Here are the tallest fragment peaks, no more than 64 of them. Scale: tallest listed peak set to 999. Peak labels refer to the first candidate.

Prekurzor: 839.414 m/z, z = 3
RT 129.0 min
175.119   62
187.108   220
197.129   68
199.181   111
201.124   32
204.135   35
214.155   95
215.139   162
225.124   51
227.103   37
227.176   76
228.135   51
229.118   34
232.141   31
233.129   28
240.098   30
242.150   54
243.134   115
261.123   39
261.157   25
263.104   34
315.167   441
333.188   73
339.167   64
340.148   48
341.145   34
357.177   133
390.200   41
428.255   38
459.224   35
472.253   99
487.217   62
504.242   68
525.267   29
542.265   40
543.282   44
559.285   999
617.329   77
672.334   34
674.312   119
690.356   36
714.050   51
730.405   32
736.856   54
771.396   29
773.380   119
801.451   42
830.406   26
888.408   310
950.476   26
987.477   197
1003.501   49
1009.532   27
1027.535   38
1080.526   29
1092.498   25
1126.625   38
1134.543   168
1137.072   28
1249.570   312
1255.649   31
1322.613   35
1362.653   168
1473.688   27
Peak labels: 215.14: a2; 225.12: b2-18; 243.13: b2; 315.17: y3-18; 339.17: int(VEQ-18); 357.18: int(VEQ); 390.20: y4; 472.25: int(DRTV); 487.22: y5-17; 504.24: y5; 617.33: y6; 730.41: y7; 801.45: y8; 1003.50: y10; 1009.53: b9-18; 1027.54: b9; 1080.53: y20^2+; 1126.63: b10; 1137.07: y21^2+; 1255.65: b11
Candidate: EIIEADRTVVEQESDAILNGADK selected as M+1
Estimated confidence: less likely
Also possible: n/a
Observed mass: 2515.220 Da (M+1 peak)

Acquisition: Species listed for the study: Caenorhabditis elegans and Homo sapiens. The peptides come from proteins digested with trypsin. These are HCD spectra acquired on Q Exactive HF.